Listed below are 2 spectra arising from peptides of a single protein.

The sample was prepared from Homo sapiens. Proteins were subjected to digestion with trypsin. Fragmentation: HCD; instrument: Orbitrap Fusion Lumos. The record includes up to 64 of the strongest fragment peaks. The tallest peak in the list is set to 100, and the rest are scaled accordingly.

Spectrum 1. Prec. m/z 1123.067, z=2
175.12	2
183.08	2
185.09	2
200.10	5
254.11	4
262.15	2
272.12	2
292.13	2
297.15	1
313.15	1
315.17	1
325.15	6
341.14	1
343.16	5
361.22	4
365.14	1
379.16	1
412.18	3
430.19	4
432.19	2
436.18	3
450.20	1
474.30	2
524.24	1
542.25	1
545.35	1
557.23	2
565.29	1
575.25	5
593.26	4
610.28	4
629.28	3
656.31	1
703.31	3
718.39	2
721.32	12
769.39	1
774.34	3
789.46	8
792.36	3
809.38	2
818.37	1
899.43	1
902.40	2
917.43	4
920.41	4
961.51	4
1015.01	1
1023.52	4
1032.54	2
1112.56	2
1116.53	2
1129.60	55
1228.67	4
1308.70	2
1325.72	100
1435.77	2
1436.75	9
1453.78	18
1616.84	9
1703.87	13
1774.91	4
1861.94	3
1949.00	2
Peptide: AQPSSASYQPVPAD[+57.0215]PFAIVSR 90%
Ion assignments:
ion	m/z
y12	1325.72
y10	1129.60
y13	1453.78
y15	1703.87
y14	1616.84
y13-NH3	1436.75
y7	789.46
int. PSSA	343.16
b2	200.10
b9	920.41
y19(2+)	1023.52
y3	361.22
int. PSS-H2O	254.11
int. PSSAS	430.19
y16	1774.91
y11	1228.67
int. PSSASY	593.26
y8	961.51
b8-H2O	774.34
b7	629.28
y17	1861.94
b8	792.36
b2-NH3	183.08
int. PS	185.09
b9-H2O	902.40
int. PSS	272.12
y13-H2O	1435.77
int. YQ	292.13
y9	1032.54
y12-NH3	1308.70
y1	175.12
y4	474.30
b11	1116.53
y2	262.15
y10-NH3	1112.56
y13-H2O(2+)	718.39
b6	542.25
int. PAD[+57.0215]	341.14
int. PAD[+57.0215]PFA	656.31
int. SYQ	379.16
b3	297.15
y19-NH3(2+)	1015.01
int. ASYQ	450.20
int. QPS	313.15

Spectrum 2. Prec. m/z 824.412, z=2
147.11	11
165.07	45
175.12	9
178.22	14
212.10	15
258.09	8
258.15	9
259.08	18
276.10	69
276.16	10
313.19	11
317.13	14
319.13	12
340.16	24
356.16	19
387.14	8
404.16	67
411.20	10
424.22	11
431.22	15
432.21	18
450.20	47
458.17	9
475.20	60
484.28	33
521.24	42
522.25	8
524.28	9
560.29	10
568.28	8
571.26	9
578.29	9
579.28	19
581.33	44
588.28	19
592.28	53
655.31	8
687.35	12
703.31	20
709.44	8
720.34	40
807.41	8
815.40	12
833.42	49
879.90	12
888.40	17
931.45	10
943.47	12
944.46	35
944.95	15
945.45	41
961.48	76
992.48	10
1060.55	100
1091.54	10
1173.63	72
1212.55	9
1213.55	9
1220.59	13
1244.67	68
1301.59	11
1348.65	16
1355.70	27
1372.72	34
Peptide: M[+15.9949]QQALVQLQAAC[+71.0371]EK 90%
Ion assignments:
ion	m/z
y9	1060.55
y8	961.48
y10	1173.63
b2	276.10
y11	1244.67
b3	404.16
b4	475.20
y5	592.28
y7	833.42
y3	450.20
y4	521.24
y6	720.34
y8-NH3	944.46
y12	1372.72
y12-NH3	1355.70
b3-CH4SO	340.16
y6-NH3	703.31
b5	588.28
b2-NH3	259.08
b2-CH4SO	212.10
int. AAC[+71.0371]	317.13
b7	815.40
b6	687.35
y8-H2O	943.47
int. QAL	313.19
y1	147.11
a5	560.29
y2	276.16
b4-CH4SO	411.20
y2-H2O	258.15
b5-CH4SO	524.28
b5-NH3	571.26
b4-NH3	458.17
b2-H2O	258.09
b3-NH3	387.14

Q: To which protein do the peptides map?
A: Angiomotin (AMOT, Q4VCS5).

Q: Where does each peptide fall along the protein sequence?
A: AQPSSASYQPVPADPFAIVSR (413-433), MQQALVQLQAACEK (606-619).

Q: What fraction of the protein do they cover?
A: The coverage comes to 35 of 1084 residues, or 3%.